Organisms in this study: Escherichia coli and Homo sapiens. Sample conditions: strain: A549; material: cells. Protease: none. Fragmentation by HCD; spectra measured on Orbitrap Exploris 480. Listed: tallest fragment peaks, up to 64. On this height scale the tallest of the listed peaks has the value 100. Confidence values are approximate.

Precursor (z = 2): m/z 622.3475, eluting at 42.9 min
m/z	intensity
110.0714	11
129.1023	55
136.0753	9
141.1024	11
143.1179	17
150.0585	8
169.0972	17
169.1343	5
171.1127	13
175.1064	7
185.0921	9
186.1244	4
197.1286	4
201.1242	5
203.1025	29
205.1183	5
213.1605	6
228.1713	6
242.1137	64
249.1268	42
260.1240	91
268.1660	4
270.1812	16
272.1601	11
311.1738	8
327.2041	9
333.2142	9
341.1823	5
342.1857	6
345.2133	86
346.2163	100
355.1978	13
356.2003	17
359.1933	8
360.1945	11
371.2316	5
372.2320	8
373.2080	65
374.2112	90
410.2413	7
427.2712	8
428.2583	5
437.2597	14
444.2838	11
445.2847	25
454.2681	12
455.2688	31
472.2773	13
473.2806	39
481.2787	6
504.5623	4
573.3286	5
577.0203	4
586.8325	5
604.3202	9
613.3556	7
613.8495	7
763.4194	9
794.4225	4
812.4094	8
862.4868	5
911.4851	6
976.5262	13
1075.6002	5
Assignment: APVNVTTEVKSV
Probability correct: 0.90
Modified residues: none
Precursor mass error: -1.2 ppm
Explained intensity: 15%
Observed mass: 1242.680 Da
Peak annotations:
ion	m/z
a2	141.1024
b2	169.0972
y2	205.1183
b3	268.1660
y3	333.2142
y7-18^2	373.2080
b5	481.2787
y11^2	586.8325
y7	763.4194
b8	812.4094
y8	862.4868
b9	911.4851
y9	976.5262
y10	1075.6002